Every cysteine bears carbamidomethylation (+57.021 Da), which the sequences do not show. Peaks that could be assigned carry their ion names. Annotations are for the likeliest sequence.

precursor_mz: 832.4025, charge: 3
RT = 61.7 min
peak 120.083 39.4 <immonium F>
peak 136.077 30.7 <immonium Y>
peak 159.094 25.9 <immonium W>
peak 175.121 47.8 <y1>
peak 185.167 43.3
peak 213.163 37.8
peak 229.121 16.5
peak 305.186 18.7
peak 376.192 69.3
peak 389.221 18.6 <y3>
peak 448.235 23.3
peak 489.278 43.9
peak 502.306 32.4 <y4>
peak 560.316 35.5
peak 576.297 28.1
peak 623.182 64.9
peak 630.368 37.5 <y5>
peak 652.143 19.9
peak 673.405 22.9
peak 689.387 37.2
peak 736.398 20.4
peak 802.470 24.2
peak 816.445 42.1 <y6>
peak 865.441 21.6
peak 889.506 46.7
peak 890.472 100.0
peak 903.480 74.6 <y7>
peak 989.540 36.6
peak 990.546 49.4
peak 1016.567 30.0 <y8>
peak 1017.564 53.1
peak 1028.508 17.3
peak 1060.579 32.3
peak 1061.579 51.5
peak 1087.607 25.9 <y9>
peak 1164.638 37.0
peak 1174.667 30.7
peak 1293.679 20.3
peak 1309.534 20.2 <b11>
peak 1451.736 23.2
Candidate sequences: {"GDATYFSHWDEVALSWQLVDR": "90%"}
Mods: none | Cleavages seen: 9 of 20 | Protein: Glucose-6-phosphate 1-dehydrogenase (zwf, A0A1D2LZM3) | Taxon: Brochothrix thermosphacta | Measured neutral mass: 2494.186 Da
Another precursor seems to contribute: IDFLLAVGGGSVIDGTK [z=2] - 229.121 (b2), 305.186 (y3), 376.192 (b3), 489.278 (b4), 673.405 (b6), 890.472 (y10), 989.540 (y11), 1060.579 (y12)

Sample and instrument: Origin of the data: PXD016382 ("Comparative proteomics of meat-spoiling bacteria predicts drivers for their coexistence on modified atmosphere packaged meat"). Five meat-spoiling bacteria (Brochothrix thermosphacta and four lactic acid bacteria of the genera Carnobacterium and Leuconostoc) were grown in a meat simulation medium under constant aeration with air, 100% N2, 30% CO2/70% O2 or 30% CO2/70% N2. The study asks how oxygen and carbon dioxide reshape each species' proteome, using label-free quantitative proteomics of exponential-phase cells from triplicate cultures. Recorded for this sample: material: bacterial cells; medium: meat simulation medium; time: exponential growth phase. Protease: trypsin. For these measurements the instrument was Q Exactive HF-X and fragmentation was done by HCD.